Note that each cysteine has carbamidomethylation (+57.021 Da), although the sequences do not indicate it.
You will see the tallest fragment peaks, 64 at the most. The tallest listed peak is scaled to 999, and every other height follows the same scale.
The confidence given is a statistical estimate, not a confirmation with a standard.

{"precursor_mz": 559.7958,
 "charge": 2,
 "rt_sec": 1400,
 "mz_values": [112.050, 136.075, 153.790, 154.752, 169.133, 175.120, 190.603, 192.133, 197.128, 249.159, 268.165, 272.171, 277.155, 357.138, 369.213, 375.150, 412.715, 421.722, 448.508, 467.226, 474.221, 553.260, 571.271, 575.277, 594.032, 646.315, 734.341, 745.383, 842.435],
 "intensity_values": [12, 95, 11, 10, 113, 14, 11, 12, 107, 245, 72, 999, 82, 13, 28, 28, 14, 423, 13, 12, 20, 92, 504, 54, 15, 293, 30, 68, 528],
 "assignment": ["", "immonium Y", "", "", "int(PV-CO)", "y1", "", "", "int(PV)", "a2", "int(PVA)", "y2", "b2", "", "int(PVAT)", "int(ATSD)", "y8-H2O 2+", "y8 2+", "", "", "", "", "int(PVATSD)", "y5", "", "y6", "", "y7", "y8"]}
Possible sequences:
  LYPVATSDPR: 0.99
Explained intensity: 94%
Source protein: Endo-beta-1,6-galactanase-like domain-containing protein (FEAC_11980, A0A0D8FXS2)
Position in protein: 432-441
Precursor neutral mass: 1117.577 Da
Stretches of unproven order: L1-Y2, T6-D8

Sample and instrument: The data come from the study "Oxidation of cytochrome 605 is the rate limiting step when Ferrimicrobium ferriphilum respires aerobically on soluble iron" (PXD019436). In terms of species, the sample is from Ferrimicrobium acidiphilum DSM 19497. Sample conditions: strain: DSM 19497; material: cells. The peptides come from proteins digested with trypsin. How were the spectra acquired? On Orbitrap Fusion, using HCD.